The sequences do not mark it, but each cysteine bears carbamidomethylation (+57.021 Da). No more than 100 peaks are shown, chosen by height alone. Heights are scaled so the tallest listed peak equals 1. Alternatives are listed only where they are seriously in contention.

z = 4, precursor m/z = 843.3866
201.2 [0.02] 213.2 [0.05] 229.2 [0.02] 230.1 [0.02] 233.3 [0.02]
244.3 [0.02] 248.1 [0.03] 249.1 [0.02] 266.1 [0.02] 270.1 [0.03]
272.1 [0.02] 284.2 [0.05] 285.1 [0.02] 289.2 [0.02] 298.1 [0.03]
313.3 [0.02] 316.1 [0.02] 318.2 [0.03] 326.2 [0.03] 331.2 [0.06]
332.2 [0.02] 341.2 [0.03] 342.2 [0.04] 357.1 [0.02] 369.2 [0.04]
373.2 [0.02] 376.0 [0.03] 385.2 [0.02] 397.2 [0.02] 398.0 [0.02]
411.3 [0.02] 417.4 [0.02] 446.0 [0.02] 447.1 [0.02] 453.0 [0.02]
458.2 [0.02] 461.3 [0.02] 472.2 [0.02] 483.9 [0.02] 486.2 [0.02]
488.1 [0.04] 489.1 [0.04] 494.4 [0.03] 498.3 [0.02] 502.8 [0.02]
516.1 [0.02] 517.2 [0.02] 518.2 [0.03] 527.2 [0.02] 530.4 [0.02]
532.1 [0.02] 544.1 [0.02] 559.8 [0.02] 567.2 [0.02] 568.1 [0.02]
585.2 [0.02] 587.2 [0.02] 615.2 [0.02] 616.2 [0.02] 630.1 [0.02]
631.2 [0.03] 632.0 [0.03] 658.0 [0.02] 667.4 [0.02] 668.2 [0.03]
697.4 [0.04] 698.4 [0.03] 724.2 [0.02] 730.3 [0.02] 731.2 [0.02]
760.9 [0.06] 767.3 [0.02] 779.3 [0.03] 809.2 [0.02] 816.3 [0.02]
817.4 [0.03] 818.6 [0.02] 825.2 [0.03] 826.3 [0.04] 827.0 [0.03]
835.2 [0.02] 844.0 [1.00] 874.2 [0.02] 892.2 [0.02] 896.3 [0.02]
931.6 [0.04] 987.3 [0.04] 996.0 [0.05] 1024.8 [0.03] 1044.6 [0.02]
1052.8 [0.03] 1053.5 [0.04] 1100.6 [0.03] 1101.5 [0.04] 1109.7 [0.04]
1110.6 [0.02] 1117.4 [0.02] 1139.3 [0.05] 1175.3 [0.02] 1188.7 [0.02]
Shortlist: {"SCQLMMGITMLDQNNNWNTMPAHVHDRR": "99%"}
PTMs: only the fixed ones
Calculated mass: 3369.5046 Da
Precursor error: +3.8 ppm
Intensity explained: 10%
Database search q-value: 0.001
Precursor neutral mass: 3369.517 Da
Annotation: y2 at 331.2, y8 at 987.3, b4 at 489.1, y18^2 at 1109.7, y15^2 at 931.6, b2 at 248.1, b3 at 376.0, y17^2 at 1052.8, y19^2 at 1175.3, y9^2 at 559.8, y3 at 446.0

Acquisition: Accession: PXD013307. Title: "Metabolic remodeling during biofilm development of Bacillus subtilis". Species: Bacillus subtilis subsp. subtilis NCIB 3610 = ATCC 6051 = DSM 10. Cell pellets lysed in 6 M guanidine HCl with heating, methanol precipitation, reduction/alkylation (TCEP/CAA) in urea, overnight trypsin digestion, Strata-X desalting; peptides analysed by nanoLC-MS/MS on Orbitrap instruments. Sample conditions: strain: NCIB 3610; material: pellicle biofilm cells; time: 28 h. Protease for the digest: trypsin. Method used for fragmentation: HCD. Fragment masses are of low resolution, good to about 0.5 m/z.